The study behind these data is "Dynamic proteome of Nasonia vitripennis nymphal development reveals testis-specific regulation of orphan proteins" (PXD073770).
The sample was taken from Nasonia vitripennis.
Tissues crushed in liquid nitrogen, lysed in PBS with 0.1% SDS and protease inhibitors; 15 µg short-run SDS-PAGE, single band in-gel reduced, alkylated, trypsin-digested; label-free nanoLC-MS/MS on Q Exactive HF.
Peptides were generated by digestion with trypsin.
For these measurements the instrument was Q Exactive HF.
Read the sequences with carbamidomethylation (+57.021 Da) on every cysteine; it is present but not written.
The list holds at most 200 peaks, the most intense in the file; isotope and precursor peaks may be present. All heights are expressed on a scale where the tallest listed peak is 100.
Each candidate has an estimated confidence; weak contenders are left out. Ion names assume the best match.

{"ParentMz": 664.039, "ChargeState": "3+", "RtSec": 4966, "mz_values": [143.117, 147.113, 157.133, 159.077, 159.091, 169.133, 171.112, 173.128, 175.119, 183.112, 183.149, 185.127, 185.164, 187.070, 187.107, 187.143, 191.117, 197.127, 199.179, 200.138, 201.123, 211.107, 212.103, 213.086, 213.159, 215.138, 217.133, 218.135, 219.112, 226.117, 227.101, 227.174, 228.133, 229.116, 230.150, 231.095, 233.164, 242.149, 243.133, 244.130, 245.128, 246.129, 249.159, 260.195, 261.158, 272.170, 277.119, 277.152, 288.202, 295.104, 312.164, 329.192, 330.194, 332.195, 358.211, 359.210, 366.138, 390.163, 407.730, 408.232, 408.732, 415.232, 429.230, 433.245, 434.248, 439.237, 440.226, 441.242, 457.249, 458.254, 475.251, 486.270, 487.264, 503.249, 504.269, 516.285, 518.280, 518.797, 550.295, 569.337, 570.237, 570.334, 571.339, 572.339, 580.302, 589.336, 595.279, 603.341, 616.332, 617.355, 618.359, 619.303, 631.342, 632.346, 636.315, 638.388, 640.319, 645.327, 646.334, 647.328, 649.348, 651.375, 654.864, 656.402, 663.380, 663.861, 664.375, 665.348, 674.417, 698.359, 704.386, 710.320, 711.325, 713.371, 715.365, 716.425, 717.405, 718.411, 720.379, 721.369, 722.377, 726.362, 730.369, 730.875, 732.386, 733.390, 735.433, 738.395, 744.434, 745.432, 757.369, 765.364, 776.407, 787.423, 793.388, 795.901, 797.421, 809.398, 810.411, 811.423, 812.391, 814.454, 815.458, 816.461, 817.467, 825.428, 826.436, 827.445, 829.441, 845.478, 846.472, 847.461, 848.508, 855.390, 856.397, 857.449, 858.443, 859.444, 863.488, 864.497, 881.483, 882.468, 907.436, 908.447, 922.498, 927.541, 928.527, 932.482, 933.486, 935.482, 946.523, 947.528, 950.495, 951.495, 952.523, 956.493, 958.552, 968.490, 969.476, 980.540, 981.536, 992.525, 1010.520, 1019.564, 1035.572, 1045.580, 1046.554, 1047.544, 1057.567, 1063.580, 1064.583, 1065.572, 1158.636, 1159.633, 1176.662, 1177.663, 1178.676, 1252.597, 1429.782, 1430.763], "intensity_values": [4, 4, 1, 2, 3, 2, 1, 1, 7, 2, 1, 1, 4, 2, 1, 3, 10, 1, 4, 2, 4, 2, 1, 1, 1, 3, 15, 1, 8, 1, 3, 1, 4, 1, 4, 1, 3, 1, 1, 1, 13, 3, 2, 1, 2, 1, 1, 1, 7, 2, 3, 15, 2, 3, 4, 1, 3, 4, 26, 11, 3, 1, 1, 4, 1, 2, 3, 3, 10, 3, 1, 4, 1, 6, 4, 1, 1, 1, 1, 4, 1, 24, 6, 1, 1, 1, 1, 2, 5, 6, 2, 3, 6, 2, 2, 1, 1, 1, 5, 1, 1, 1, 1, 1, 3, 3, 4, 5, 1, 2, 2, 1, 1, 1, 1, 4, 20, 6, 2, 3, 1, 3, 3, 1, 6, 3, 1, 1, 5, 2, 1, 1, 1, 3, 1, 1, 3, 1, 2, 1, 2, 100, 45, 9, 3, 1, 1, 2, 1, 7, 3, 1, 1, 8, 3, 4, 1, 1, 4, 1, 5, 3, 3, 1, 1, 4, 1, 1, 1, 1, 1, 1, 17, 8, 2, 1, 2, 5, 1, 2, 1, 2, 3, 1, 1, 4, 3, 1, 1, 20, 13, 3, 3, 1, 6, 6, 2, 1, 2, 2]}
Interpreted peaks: 175.119 (y1+) | 187.143 (LT-CO internal) | 191.117 (a2+) | 197.127 (LT-H2O internal) | 199.179 (LL-CO internal) | 215.138 (LT internal) | 217.133 (PF-CO internal) | 218.135 (PF-CO internal isotope) | 219.112 (b2+) | 226.117 (QP internal) | 227.101 (PE internal) | 227.174 (LL internal) | 230.150 (TK internal) | 233.164 (FL-CO internal) | 242.149 (LQ internal) | 245.128 (PF internal) | 246.129 (PF internal isotope) | 249.159 (YL-CO internal) | 261.158 (FL internal) | 272.170 (b5-H2O++) | 277.152 (YL internal) | 312.164 (y3-NH3+) | 329.192 (y3+) | 330.194 (y3+ isotope) | 332.195 (b3+) | 358.211 (LPF internal) | 390.163 (PEY internal) | 407.730 (y7++) | 408.232 (y7++ isotope) | 408.732 (y7++ 2nd isotope) | 415.232 (b4-H2O+) | 433.245 (b4+) | 434.248 (b4+ isotope) | 439.237 (y4-H2O+) | 440.226 (y4-NH3+) | 457.249 (y4+) | 458.254 (y4+ isotope) | 486.270 (PFLQ internal) | 503.249 (PEYL internal) | 570.334 (y5+) | 571.339 (y5+ isotope) | 572.339 (y5+ 2nd isotope) | 616.332 (PEYLL internal) | 717.405 (y6+) | 718.411 (y6+ isotope) | 797.421 (y7-NH3+) | 814.454 (y7+) | 815.458 (y7+ isotope) | 816.461 (y7+ 2nd isotope) | 817.467 (y7+ 3rd isotope) | 922.498 (a8+) | 927.541 (y8+) | 932.482 (b8-H2O+) | 933.486 (b8-H2O+ isotope) | 950.495 (b8+) | 951.495 (b8+ isotope) | 1046.554 (b9-NH3+) | 1063.580 (b9+) | 1064.583 (b9+ isotope) | 1176.662 (b10+) | 1177.663 (b10+ isotope) | 1178.676 (b10+ 2nd isotope) | 1429.782 (y12+)
Rank 1: AFLTKPEYLLPFLQPGR
P(correct): 0.90
Mods: none
Formula: C97H148N22O23
Theoretical neutral mass: 1989.1088 Da
Intensity explained: 63%
Backbone bonds with an ion: 12 of 16
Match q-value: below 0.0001
From protein: Exosome RNA helicase MTR4 (100116475, A0A7M7G698)
Species: Nasonia vitripennis
Measured neutral mass: 1989.095 Da
Order not fixed by the main ion series: A1-F2, P6-Y8, P15-G16